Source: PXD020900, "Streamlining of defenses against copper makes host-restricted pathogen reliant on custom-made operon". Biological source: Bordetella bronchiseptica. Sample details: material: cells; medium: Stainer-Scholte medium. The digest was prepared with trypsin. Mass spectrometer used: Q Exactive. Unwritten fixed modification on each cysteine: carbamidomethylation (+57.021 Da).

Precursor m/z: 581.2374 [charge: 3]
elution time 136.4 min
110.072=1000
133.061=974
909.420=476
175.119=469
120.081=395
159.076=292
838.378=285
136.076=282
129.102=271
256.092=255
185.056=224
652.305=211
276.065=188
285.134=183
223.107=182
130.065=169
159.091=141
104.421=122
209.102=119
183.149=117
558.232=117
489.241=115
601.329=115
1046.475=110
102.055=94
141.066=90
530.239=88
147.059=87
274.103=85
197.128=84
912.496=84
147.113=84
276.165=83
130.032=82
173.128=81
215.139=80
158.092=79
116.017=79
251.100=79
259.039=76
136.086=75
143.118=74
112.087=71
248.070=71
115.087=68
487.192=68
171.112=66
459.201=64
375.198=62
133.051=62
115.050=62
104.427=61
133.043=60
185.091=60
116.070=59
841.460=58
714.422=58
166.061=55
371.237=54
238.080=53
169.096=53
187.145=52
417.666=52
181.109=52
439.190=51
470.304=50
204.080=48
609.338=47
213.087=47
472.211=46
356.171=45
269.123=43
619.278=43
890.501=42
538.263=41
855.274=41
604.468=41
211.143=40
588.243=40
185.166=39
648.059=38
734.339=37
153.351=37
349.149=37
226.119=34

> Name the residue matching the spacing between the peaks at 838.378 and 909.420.
Gap: 71.042 | Match: alanine (A) | Residue mass: 71.037

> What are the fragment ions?
175.119 [y1 +R]; 375.198 [y3 +AE]; 489.241 [y4 +N]; 652.305 [y5 +Y]; 838.378 [y6 +W]; 909.420 [y7 +A]; 1046.475 [y8 +H]; 276.065 [b2 +DC]; 158.092 [y1-NH3]; 472.211 [y4-NH3]; 248.070 [a2]; 256.092 [int(ASD-H2O)]; 274.103 [int(ASD)]; 349.149 [int(YNA)]; 356.171 [int(FHA)]; 487.192 [int(SDFH)]; 102.055 [imm. E]; 110.072 [imm. H]; 112.087 [imm. R-NH3]; 120.081 [imm. F]; 133.043 [imm. C(cam)]; 136.076 [imm. Y]; 159.091 [imm. W]

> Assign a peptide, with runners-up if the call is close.
DCASDFHAWYNAER
Probability: 99%
Next best: none

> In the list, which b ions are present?
b2.

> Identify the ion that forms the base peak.
The peak at m/z 110.072 belongs to imm. H, i.e. the immonium ion of histidine.

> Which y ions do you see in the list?
y1, y3, y4, y5, y6, y7 and y8.

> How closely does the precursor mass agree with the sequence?
Error in ppm: -2.7 (calculated m/z 581.2390).